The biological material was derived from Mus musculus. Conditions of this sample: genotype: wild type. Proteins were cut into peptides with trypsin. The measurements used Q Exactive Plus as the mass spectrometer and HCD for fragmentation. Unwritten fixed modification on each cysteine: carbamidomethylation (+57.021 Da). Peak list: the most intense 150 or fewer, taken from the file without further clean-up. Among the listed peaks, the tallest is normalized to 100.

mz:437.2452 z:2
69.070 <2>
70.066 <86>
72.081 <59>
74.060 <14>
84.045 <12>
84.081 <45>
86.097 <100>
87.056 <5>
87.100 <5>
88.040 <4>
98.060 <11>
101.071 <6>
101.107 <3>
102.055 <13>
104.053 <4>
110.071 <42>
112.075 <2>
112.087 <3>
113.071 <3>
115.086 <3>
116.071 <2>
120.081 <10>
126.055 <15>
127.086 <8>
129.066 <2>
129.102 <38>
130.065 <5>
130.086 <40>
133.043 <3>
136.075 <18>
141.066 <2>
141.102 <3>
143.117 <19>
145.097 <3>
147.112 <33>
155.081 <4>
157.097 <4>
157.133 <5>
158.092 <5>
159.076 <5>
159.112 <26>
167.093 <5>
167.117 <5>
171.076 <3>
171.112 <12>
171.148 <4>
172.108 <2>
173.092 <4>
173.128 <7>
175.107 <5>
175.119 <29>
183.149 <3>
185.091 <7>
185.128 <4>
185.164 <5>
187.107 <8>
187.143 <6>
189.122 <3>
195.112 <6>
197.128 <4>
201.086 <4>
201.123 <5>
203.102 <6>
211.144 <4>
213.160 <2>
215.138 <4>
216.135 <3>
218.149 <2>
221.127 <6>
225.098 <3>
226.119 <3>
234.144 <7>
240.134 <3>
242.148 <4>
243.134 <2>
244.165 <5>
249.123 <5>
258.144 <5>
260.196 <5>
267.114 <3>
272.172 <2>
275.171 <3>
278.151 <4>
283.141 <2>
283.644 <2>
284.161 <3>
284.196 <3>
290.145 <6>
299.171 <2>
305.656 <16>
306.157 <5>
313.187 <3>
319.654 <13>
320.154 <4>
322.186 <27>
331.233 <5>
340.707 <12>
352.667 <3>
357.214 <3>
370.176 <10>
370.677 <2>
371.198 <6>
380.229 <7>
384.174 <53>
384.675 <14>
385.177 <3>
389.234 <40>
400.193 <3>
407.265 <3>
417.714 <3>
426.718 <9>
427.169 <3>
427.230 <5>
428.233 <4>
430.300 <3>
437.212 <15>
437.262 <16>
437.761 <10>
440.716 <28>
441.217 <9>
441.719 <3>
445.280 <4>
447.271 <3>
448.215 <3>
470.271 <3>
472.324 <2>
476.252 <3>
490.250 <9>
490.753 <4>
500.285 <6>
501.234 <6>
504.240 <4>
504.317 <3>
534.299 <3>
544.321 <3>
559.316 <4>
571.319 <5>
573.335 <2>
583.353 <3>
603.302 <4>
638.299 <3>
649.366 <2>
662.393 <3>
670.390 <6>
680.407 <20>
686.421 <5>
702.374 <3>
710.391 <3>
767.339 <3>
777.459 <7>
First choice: TGNPPFIK
Conf.: fairly high, 85%
Alternative assignments: another sequence or form (very low, 15%)
Mass error: +0.3 ppm; Matched intensity: 30%; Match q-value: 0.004; From protein: Tyrosine-protein kinase JAK2 (Jak2, Q62120); Species: Mus musculus
Assigned peaks: 70.07 [imm(P)], 74.06 [a1], 84.08 [imm(K-NH3)], 86.10 [imm(L/I)], 87.06 [imm(N)], 87.10 [imm(L/I) 13C], 101.11 [imm(K)], 120.08 [imm(F)], 129.10 [y1-H2O], 130.09 [y1-NH3], 141.07 [b2-H2O], 147.11 [y1], 159.08 [b2], 260.20 [y2], 370.18 [b4], 407.27 [y3], 504.32 [y4]